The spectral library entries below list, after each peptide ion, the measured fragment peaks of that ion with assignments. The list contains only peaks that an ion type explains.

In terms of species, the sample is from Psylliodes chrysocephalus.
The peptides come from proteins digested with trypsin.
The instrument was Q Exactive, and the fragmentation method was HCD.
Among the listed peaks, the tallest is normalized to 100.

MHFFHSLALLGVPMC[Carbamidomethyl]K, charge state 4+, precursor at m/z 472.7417
(130.086 9) "y1-17"
(147.113 15) "y1"
(268.122 85) "y4(2+)"
(269.107 13) "b2"
(289.131 9) "y2-18"
(307.143 50) "y2"
(394.170 11) "b6(2+)"
(438.184 24) "y3"
(441.707 11) "b7-18(2+)"
(450.712 29) "b7(2+)"
(486.230 100) "b8(2+)"
(535.236 85) "y4"
(542.776 23) "b9(2+)"
(971.458 25) "b8"
(1084.538 9) "b9"
Assignment confidence: 99%

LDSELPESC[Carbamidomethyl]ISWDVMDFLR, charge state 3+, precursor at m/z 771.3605
(159.092 90) "immonium W"
(175.119 37) "y1"
(199.107 11) "internal PE-28"
(201.124 20) "a2"
(217.081 14) "internal SE"
(227.103 21) "internal PE"
(229.119 21) "b2"
(243.134 13) "internal EL"
(246.125 16) "internal C[Carbamidomethyl]I-28"
(248.070 10) "internal SC[Carbamidomethyl]"
(274.120 17) "internal C[Carbamidomethyl]I"
(288.203 11) "y2"
(298.139 10) "b3-18"
(314.097 12) "internal DSE-18"
(314.134 17) "internal PES"
(316.151 15) "b3"
(330.166 17) "internal SEL"
(332.109 21) "internal DSE"
(389.147 12) "internal SWD"
(427.180 25) "b4-18"
(435.270 41) "y3"
(445.193 50) "b4"
(474.164 19) "internal PESC[Carbamidomethyl]"
(530.281 16) "a5"
(540.267 19) "b5-18"
(550.300 36) "y4"
(558.277 33) "b5"
(587.248 20) "internal PESC[Carbamidomethyl]I"
(674.280 21) "internal PESC[Carbamidomethyl]IS"
(681.339 85) "y5"
(780.408 60) "y6"
(877.897 22) "y14(2+)"
(895.433 100) "y7"
(1031.437 13) "b9"
(1081.515 50) "y8"
(1168.546 94) "y9"
(1281.626 17) "y10"
(1528.686 11) "y12"
Assignment confidence: 99%

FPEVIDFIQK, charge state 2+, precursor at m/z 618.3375
(86.097 100) "immonium L/I"
(101.071 9) "immonium Q"
(102.055 13) "immonium E"
(120.081 85) "immonium F"
(129.102 31) "y1-18"
(130.086 14) "y1-17"
(147.113 28) "y1"
(217.134 21) "a2"
(245.128 16) "b2"
(258.145 11) "y2-17"
(275.171 10) "y2"
(326.172 15) "internal PEV"
(374.172 9) "b3"
(535.324 8) "y4"
(544.802 40) "y9(2+)"
(650.349 12) "y5"
(701.349 7) "b6"
(763.436 16) "y6"
(862.506 14) "y7"
(991.549 27) "y8"
Assignment confidence: 99%

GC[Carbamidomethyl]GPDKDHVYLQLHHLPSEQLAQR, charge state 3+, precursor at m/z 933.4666
(223.154 3) "internal LH-28"
(251.150 5) "internal LH"
(487.157 3) "b5"
(565.243 3) "b10(2+)"
(589.814 12) "y10(2+)"
(615.357 3) "y5"
(658.351 16) "y11(2+)"
(685.809 10) "b12(2+)"
(714.886 3) "y12(2+)"
(730.288 3) "b7"
(742.349 10) "b13(2+)"
(778.913 3) "y13(2+)"
(810.887 19) "b14(2+)"
(842.107 9) "y21(3+)"
(879.413 31) "b15(2+)"
(914.450 3) "y23(3+)"
(916.991 11) "y15(2+)"
(927.452 16) "precursor-18(3+)"
(928.481 100) "y8"
(935.956 44) "b16(2+)"
(1035.042 11) "y17(2+)"
(1041.559 33) "y9"
(1092.547 5) "y18(2+)"
(1156.610 3) "y19(2+)"
(1157.116 5) "y19(2+) M+1"
(1178.626 27) "y10"
(1242.549 3) "b11"
(1315.674 4) "y11"
(1483.693 5) "b13"
(1620.738 8) "b14"
Assignment confidence: 99%